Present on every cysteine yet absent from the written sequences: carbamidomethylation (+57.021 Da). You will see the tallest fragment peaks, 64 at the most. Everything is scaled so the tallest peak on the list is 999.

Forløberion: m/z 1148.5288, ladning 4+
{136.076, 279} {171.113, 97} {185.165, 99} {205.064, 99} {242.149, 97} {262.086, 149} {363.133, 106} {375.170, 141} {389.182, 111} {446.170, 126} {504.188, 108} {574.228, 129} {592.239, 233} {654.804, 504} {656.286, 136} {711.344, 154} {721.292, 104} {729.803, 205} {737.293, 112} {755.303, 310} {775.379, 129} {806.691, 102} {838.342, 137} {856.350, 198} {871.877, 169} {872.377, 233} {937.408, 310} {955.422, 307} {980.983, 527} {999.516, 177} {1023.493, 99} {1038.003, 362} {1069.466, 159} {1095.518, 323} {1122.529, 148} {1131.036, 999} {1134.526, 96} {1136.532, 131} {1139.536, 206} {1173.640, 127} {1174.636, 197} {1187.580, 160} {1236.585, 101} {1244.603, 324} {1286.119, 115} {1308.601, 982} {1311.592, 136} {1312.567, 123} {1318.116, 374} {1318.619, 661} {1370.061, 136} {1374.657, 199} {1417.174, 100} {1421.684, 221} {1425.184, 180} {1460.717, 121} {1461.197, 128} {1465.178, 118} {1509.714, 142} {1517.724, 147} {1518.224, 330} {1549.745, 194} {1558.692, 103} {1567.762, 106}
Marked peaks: y8 (1023.493), y11 +PGM (1308.601), y11(2+) (654.804), y12 +L (1421.684), y12(2+) (711.344), y13 +Q (1549.745), y13(2+) (775.379), y17(2+) (980.983), y18(2+) +N (1038.003), y19(2+) +D (1095.518), y20(2+) +A (1131.036), y21(2+) +I (1187.580), y22(2+) +N (1244.603), y23(2+) +M[+15.9949] (1318.116), y24(2+) +L (1374.657), y25(2+) +T (1425.184), y26(2+) +A (1460.717), y27(2+) +N (1517.724), b2 +M[+15.9949]G (205.064), b3 +G (262.086), b4 +T (363.133), b6 +TQ (592.239), b7 +Y (755.303), b8 +T (856.350), b9 +V (955.422), b10 +N (1069.466), y20-17(2+) (1122.529), y23-64(2+) (1286.119), b5-18 (446.170), b6-18 (574.228), b7-18 (737.293), b8-18 (838.342), b9-18 (937.408), int(QL) (242.149), int(QM[+15.9949]V) (375.170), int(NNQM[+15.9949]) (504.188), imm. Y (136.076), y23(2+) M+1 (1318.619), y26(2+) M+1 (1461.197), y27(2+) M+1 (1518.224)
Possible identities:
  M[+15.9949]GGTTQYTVNNQM[+15.9949]VNATLM[+15.9949]NIADNPTNVQLPGMYNKEENAR (confidence 0.99)
Modified residues: oxidation on M1, oxidation on M13 and oxidation on M19 | Monoisotopic mass: 4590.0883 Da | Mass error: -0.5 ppm | Matched intensity: 76% | Cleavages seen: 23 of 40 | Protein match: Ribulose bisphosphate carboxylase/oxygenase activase, chloroplastic (RCA, P10896) | Protein positions: 237-277 | Taxon: Arabidopsis thaliana | Measured neutral mass: 4590.086 Da | Order not fixed by the main ion series: M1-G2, T5-Q6, N11-V14, P25-V28, P31-M33, Y34-R41

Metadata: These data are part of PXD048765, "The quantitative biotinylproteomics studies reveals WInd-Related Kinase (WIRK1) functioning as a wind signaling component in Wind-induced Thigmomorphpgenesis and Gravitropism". The sample analysed here came from Arabidopsis thaliana. Sample conditions: material: aerial parts; treatment: wind 4 m/s for 5 min; genotype: MKK1-TurboID transgenic. Note that the instrument was Orbitrap Fusion Lumos.